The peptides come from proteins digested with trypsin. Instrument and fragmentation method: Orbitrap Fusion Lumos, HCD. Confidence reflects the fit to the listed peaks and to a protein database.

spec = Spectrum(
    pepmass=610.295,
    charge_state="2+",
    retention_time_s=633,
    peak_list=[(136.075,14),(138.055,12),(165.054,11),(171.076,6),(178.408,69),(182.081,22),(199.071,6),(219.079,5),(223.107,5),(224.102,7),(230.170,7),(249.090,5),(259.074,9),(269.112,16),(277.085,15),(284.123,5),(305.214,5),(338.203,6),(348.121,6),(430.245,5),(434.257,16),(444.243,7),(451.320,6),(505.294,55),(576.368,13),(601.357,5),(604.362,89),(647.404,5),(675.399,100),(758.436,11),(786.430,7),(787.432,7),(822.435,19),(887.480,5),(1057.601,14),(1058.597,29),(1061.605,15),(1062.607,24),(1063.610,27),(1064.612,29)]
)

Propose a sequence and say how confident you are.
* [TMTpro]-EAVAM[Oxidation]ESY	firm

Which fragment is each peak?
y1 182.081; y2 269.112; b1 434.257; b2 505.294; b3 604.362; b4 675.399; b5 822.435; b5-CH4SO 758.436; b6-CH4SO 887.480; a3 576.368; a4 647.404; internal-AM[Oxidation] 219.079; internal-M[Oxidation]E-CO 249.090; internal-M[Oxidation]E-H2O 259.074; internal-M[Oxidation]E 277.085; internal-AM[Oxidation]E 348.121; Imm-Y 136.075; intact tag 305.214

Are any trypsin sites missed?
There are none.

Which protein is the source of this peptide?
T-complex protein 1 subunit beta (CCT2, P78371), residues 432 to 439.

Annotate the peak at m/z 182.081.
It is y1 at m/z 182.081: the last residue (Y), charge 1+.

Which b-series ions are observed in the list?
b1, b2, b3, b4 and b5.